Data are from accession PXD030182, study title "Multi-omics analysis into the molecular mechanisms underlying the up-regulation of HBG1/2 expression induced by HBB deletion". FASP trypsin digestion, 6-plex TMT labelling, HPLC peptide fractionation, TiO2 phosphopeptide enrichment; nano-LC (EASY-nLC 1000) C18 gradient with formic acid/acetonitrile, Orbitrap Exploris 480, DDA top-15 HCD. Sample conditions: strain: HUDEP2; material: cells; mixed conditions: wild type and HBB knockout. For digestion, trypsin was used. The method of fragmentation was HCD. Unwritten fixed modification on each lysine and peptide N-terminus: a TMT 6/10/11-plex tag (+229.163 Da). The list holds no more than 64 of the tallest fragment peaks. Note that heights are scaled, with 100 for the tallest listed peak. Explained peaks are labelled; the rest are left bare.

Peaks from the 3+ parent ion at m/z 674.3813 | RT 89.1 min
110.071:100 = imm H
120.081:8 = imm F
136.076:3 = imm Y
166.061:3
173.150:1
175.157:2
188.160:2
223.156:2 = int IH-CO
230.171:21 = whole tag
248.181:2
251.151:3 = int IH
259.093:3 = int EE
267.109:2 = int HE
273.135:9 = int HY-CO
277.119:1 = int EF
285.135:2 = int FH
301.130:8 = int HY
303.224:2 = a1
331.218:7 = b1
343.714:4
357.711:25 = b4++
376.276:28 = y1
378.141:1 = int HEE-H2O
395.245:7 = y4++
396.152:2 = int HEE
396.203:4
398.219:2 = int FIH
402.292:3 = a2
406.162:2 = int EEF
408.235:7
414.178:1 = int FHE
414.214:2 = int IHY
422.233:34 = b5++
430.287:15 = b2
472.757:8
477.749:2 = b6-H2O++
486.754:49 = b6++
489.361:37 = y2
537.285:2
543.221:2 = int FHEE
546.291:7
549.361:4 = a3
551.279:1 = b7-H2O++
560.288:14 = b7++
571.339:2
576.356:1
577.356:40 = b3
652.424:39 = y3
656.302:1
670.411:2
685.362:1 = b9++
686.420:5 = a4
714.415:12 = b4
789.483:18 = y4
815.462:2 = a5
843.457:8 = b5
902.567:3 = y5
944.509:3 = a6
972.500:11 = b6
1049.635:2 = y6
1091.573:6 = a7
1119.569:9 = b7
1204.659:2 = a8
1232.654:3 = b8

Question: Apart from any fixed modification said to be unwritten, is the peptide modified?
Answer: No modifications to list.

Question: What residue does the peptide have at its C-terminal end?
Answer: Lysine, written K.

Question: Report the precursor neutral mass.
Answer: 2020.122 Da, from (m/z − 1.00728) × 3.

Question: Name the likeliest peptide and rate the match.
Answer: TVFHEEFIHYLK, high

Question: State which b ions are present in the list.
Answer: b1, b2, b3, b4, b5, b6, b7, b8 and b9.

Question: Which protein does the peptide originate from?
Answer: Condensin complex subunit 3 (NCAPG, Q9BPX3), residues 42 to 53.

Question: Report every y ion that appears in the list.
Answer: y1, y2, y3, y4, y5 and y6.